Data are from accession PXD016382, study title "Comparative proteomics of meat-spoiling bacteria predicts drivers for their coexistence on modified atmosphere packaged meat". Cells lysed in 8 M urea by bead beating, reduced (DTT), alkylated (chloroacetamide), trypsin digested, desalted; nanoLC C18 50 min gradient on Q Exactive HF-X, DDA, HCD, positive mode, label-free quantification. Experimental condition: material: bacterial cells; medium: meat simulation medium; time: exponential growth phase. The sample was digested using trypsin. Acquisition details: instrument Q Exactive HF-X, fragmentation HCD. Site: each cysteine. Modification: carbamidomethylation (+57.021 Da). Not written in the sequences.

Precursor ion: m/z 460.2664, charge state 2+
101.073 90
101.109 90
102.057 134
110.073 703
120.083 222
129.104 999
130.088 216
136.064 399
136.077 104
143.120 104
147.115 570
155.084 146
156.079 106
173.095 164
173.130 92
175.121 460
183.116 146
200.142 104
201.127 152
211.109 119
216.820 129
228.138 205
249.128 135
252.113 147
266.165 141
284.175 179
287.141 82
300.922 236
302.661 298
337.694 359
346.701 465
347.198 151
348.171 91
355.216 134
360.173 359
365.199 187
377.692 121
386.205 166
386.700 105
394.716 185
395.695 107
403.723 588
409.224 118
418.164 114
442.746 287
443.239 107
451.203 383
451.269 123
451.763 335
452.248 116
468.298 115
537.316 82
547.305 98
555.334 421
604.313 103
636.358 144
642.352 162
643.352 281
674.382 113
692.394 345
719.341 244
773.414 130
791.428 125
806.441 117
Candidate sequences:
1) INHSIAHK - favoured
2) INHSLAHK - outside chance
Neutral mass: 918.518 Da
Identified fragments (top candidate):
129.104  y1-H2O+
110.073  immonium H
403.723  y7++
147.115  y1+
346.701  y6++
555.334  y5+
337.694  y6-H2O++
692.394  y6+
130.088  y1-NH3+
228.138  b2+
365.199  b3+
394.716  y7-H2O++
284.175  y2+
201.127  int. SI
252.113  int. NH
183.116  int. SI-H2O
636.358  b6+
266.165  y2-H2O+
355.216  y3+
773.414  b7+
451.269  y4-NH3+
211.109  b2-NH3+
409.224  int. HSIA
806.441  y7+
468.298  y4+
674.382  y6-H2O+
200.142  a2+
547.305  b5-H2O+
173.130  int. SI-CO
348.171  b3-NH3+
101.109  immonium K